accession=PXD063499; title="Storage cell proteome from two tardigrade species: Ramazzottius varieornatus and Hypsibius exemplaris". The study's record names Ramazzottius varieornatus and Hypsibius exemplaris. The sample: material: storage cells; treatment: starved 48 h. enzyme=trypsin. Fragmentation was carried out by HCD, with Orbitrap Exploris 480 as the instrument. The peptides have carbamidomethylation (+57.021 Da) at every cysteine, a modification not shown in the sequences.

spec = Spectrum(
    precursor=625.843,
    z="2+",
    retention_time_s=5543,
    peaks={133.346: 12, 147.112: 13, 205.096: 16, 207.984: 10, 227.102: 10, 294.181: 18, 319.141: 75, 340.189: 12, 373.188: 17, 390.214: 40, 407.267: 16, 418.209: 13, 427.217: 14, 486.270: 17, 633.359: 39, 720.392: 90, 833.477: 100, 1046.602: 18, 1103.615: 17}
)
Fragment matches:
  147.112 y1
  205.096 b2
  227.102 internal-PE
  294.181 y2
  319.141 b3
  340.189 internal-PEL
  390.214 a4
  407.267 y3
  418.209 b4
  427.217 internal-ISPE
  633.359 y5
  720.392 y6
  833.477 y7
  1046.602 y9
  1103.615 y10
Proposed peptide: FGNVISPELFK
ID confidence: confident
PTMs: none; Elemental formula: C60H91N13O16; Calculated mass: 1249.6707 Da; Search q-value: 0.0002; Protein's organism: Ramazzottius varieornatus; Precursor neutral mass: 1249.671 Da; Stretches of unproven order: P7-E8